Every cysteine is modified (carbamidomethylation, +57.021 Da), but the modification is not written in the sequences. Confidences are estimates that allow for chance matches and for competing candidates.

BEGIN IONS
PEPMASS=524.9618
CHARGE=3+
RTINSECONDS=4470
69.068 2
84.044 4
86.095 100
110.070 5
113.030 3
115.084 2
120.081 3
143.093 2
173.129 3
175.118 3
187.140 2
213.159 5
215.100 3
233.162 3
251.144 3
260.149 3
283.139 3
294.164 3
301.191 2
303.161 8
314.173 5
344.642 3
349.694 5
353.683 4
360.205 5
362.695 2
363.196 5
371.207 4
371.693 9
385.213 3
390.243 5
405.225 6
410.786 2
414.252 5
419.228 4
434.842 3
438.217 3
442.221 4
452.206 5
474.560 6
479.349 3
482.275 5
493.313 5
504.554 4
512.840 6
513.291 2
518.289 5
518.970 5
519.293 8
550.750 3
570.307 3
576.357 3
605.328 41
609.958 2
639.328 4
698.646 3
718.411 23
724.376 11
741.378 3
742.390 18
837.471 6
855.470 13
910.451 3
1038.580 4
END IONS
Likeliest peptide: LHYLQSIISETLR
Conf.: 0.90
Calculated monoisotopic mass: 1571.8671 Da
Precursor mass error: -2.3 ppm
Measured neutral mass: 1571.864 Da
Residues the ladder does not order: L1-S6, E10-L12
Matched peaks:
- Imm-L/I, 86.095
- y5, 605.328
- y6, 718.411
- b6, 742.390
- b7, 855.470
- b6-18, 724.376
- b6^2, 371.693
- p-17^3, 519.293
- y5^2, 303.161
- b7-18, 837.471
- y4, 518.289
- Imm-H, 110.070
- Imm-E-18, 84.044
- b9-17, 1038.580
- b7-18^2, 419.228
- y5-18^2, 294.164
- y1, 175.118
- b6-18^2, 362.695

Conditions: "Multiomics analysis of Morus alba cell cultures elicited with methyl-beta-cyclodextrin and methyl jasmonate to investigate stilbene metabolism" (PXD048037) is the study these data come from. The sample originates from Morus alba. Recorded for this sample: material: suspension culture cells; extract: total protein, phenol extraction, tryptic digest; time: 48 h. The enzyme used for digestion was trypsin. Mass spectrometer 6550 iFunnel Q-TOF LC/MS, fragmentation CID.